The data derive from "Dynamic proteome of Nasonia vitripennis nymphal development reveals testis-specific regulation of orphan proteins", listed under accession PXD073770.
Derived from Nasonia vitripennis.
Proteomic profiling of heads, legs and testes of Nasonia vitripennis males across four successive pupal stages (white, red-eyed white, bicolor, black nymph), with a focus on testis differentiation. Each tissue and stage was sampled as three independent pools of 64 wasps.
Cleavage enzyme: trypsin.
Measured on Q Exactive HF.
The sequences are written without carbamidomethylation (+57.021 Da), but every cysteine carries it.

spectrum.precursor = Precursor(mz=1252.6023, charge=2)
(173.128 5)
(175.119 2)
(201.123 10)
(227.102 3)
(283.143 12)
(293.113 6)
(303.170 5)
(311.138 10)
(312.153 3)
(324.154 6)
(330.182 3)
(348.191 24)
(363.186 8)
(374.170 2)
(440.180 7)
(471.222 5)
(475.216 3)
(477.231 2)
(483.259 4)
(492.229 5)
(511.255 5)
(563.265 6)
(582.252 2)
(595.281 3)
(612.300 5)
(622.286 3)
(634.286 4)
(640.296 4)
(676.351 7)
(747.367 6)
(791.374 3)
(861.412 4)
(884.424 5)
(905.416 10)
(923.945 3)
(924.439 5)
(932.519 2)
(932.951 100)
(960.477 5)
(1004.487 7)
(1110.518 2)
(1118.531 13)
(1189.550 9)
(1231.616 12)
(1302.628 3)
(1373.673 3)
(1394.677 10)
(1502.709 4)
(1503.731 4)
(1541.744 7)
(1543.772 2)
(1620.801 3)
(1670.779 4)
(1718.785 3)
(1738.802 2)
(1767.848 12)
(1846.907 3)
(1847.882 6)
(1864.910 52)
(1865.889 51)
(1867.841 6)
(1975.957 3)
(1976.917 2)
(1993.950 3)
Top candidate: SLFYEPPEFYLNVNDLAESEK
How sure: near certain, 99%
Error: +4.2 ppm | Matched intensity: 67% | Neutral mass: 2503.190 Da
Peaks accounted for:
(173.128 5) <a(2)>
(175.119 2) <unknown>
(201.123 10) <b(2)>
(227.102 3) <internal-EP>
(283.143 12) <internal-FY-CO>
(293.113 6) <internal-YE>
(303.170 5) <unknown>
(311.138 10) <internal-FY>
(312.153 3) <unknown>
(324.154 6) <internal-EPP>
(330.182 3) <b(3)-H2O>
(348.191 24) <b(3)>
(363.186 8) <y(3)>
(374.170 2) <internal-PEF>
(440.180 7) <internal-FYE>
(471.222 5) <internal-PPEF>
(475.216 3) <unknown>
(477.231 2) <unknown>
(483.259 4) <a(4)>
(492.229 5) <y(4)>
(511.255 5) <b(4)>
(563.265 6) <y(5)>
(582.252 2) <unknown>
(595.281 3) <unknown>
(612.300 5) <a(5)>
(622.286 3) <b(5)-H2O>
(634.286 4) <internal-PPEFY>
(640.296 4) <b(5)>
(676.351 7) <y(6)>
(747.367 6) <internal-PPEFYL>
(791.374 3) <y(7)>
(861.412 4) <unknown>
(884.424 5) <y(15)++>
(905.416 10) <y(8)>
(923.945 3) <y(16)-H2O++>
(924.439 5) <y(16)-NH3++>
(932.519 2) <unknown>
(932.951 100) <y(16)++>
(960.477 5) <unknown>
(1004.487 7) <y(9)>
(1110.518 2) <b(9)>
(1118.531 13) <y(10)>
(1189.550 9) <unknown>
(1231.616 12) <y(11)>
(1302.628 3) <unknown>
(1373.673 3) <unknown>
(1394.677 10) <y(12)>
(1502.709 4) <unknown>
(1503.731 4) <unknown>
(1541.744 7) <y(13)>
(1543.772 2) <unknown>
(1620.801 3) <unknown>
(1670.779 4) <y(14)>
(1718.785 3) <unknown>
(1738.802 2) <unknown>
(1767.848 12) <y(15)>
(1846.907 3) <unknown>
(1847.882 6) <y(16)-NH3>
(1864.910 52) <unknown>
(1865.889 51) <unknown>
(1867.841 6) <unknown>
(1975.957 3) <unknown>
(1976.917 2) <y(17)-NH3>
(1993.950 3) <y(17)>